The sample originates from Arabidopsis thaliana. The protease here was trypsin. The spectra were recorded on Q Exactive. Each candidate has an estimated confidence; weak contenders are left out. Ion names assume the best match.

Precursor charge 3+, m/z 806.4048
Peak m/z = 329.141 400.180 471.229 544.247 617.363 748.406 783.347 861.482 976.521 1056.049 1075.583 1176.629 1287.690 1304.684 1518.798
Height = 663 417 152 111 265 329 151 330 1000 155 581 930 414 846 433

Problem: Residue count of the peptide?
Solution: It has 23 residues.

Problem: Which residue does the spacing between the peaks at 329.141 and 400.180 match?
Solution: Between the peaks lies a gap of 71.039, matching alanine (A), for which the residue mass is 71.037.

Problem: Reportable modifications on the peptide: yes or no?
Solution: Yes. What should be reported: acetylation on the N-terminus.

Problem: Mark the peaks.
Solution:
* 617.363 = y(5)
* 748.406 = y(6) +M
* 861.482 = y(7) +L
* 976.521 = y(8) +D
* 1075.583 = y(9) +V
* 1176.629 = y(10) +T
* 1304.684 = y(11) +Q
* 1518.798 = y(13) +DV
* 329.141 = b(4)
* 400.180 = b(5) +A
* 471.229 = b(6) +A

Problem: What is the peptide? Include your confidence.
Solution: (+42.01)-ATGGAAADLEDVQTVDLMSELLR (very high, 99%)

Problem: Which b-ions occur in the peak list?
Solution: b4, b5 and b6.

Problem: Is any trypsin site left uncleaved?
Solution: None were missed.

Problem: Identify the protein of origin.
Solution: Adenylate kinase 4 (ADK1, O82514), residues 2 to 24 (shared; other genes: 2).

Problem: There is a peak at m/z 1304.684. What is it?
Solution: m/z 1304.684 corresponds to y(11), i.e. the last 11 residues (QTVDLMSELLR), charge 1+.